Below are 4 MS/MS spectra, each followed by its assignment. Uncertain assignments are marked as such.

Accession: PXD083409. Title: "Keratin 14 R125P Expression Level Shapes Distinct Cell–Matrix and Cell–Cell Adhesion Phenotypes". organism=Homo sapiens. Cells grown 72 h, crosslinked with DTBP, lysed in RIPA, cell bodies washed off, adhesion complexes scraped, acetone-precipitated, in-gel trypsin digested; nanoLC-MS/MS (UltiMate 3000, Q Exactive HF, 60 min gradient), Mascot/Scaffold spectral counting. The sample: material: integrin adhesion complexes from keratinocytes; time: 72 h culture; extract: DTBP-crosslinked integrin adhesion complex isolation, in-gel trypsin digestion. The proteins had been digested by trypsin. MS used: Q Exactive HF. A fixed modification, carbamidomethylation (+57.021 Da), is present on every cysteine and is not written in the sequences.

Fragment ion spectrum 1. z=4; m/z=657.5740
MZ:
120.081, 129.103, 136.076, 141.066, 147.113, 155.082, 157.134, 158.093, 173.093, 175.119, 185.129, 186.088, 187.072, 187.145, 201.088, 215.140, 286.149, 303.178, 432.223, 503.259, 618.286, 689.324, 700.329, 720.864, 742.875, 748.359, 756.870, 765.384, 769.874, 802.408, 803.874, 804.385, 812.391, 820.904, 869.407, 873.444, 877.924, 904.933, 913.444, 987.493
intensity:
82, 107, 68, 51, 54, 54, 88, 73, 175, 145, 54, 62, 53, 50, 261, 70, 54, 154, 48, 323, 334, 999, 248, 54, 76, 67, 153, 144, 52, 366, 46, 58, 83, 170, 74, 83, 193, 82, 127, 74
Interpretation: (fo)-AEIDNVKKQCANLQNAIADAEQR
Posterior probability: 20%
Could also be: AEIDNVK(fo)KQCANLQNAIADAEQR (15%); AEIDNVKK(fo)QCANLQNAIADAEQR (15%)
Localization is not certain.
Neutral mass: 2626.267 Da
Annotated peaks, assuming the first:
* 157.134 = AI-CO internal
* 158.093 = y1-NH3
* 175.119 = y1
* 185.129 = AI internal
* 186.088 = AN internal
* 187.072 = AD internal
* 201.088 = a2
* 286.149 = y2-NH3
* 303.178 = y2
* 432.223 = y3
* 503.259 = y4
* 618.286 = y5
* 689.324 = y6
* 700.329 = b12++
* 748.359 = b13-NH3++
* 756.870 = b13++
* 802.408 = y7
* 812.391 = b14-NH3++
* 820.904 = b14++
* 869.407 = b15-NH3++
* 873.444 = y8
* 877.924 = b15++
* 904.933 = b16-NH3++
* 913.444 = b16++
* 987.493 = y9

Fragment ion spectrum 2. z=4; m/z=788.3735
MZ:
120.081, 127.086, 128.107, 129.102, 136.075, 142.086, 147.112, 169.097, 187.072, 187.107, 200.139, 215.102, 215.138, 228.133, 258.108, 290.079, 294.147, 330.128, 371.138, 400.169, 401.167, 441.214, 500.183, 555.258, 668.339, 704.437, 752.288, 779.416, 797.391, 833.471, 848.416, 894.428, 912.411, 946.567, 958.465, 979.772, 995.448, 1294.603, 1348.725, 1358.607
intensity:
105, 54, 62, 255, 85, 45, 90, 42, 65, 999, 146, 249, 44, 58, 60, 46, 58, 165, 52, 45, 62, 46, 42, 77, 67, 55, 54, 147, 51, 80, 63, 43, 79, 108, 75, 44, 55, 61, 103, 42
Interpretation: DVDAAYMNKVELEAKVDALM(diox)DEINFM(ox)K
Posterior probability: 40%
Could also be: none
Neutral mass: 3149.465 Da
Annotated peaks:
* 120.081 = F immonium
* 129.102 = y1-H2O
* 136.075 = Y immonium
* 147.112 = y1
* 187.072 = DA internal
* 187.107 = a2
* 200.139 = AK internal
* 215.102 = b2
* 228.133 = IN internal
* 258.108 = DAA internal
* 294.147 = y2
* 330.128 = b3
* 401.167 = b4
* 441.214 = y3
* 555.258 = y4
* 668.339 = y5
* 797.391 = y6
* 848.416 = y7-CH4SO
* 912.411 = y7

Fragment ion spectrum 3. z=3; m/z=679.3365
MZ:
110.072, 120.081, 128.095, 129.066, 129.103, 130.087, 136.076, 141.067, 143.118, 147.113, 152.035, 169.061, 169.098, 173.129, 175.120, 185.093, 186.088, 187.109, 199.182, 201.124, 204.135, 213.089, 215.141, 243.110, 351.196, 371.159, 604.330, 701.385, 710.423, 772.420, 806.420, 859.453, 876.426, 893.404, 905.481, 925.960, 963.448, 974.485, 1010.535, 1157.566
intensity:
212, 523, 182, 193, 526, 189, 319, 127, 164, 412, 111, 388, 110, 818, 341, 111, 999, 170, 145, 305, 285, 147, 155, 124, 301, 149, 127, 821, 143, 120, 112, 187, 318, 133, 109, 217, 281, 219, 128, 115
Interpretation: unknown
Neutral mass: 2034.988 Da

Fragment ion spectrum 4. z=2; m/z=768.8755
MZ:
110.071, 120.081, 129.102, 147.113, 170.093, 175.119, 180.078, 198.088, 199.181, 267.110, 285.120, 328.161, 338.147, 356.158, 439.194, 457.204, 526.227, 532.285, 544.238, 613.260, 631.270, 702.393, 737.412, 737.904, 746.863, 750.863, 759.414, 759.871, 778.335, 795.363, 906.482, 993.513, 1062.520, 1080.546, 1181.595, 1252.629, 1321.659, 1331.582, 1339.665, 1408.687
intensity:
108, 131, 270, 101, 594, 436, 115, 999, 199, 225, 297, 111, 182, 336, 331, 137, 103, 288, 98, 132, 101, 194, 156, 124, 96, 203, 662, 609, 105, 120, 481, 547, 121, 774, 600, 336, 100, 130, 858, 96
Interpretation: QS(-h2o)SATSSFGGLGGGSVR
Posterior probability: 85%
Could also be: QSS(-h2o)ATSSFGGLGGGSVR (5%)
Localization is not certain.
Error: +2.4 ppm | From protein: Keratin, type I cytoskeletal 19 (KRT19, P08727) | Neutral mass: 1535.736 Da | Order not fixed by the main ion series: G10-L11, G12-V16
Annotated peaks, assuming the first:
* 120.081 = F immonium
* 170.093 = a2
* 175.119 = y1
* 180.078 = b2-H2O
* 198.088 = b2
* 267.110 = b3-H2O
* 285.120 = b3
* 328.161 = a4
* 338.147 = b4-H2O
* 356.158 = b4
* 439.194 = b5-H2O
* 457.204 = b5
* 526.227 = b6-H2O
* 532.285 = y6
* 544.238 = b6
* 613.260 = b7-H2O
* 631.270 = b7
* 702.393 = y8
* 759.414 = y9
* 759.871 = parent-H2O++
* 778.335 = b8
* 906.482 = y10
* 993.513 = y11
* 1080.546 = y12
* 1181.595 = y13
* 1252.629 = y14
* 1321.659 = y15-H2O
* 1339.665 = y15
* 1408.687 = y16